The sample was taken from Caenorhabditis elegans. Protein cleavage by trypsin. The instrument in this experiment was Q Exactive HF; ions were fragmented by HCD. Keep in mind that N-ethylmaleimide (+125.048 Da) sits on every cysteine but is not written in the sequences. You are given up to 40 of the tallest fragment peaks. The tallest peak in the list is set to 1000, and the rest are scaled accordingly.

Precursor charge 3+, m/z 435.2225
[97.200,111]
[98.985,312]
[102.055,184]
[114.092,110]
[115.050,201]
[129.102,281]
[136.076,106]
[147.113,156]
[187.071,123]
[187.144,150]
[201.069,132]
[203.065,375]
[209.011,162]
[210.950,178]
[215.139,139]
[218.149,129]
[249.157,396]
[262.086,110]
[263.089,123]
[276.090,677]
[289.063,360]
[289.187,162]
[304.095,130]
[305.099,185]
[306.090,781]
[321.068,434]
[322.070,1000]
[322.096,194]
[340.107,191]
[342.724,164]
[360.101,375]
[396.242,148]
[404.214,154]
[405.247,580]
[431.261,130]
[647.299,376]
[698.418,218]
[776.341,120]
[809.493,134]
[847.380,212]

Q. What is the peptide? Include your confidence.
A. LTK[GG]AEGGEDAAK
Probability correct: 99%

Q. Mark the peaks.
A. 647.299 -> y7; 129.102 -> y1-18; 847.380 -> y9; 102.055 -> imm. E; 289.187 -> y3; 147.113 -> y1; 404.214 -> y4; 187.144 -> a2; 215.139 -> b2; 218.149 -> y2; 776.341 -> y8

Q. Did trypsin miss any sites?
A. No missed cleavages.

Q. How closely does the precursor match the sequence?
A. Using the theoretical m/z of 435.2211, one obtains an error of +3.1 ppm.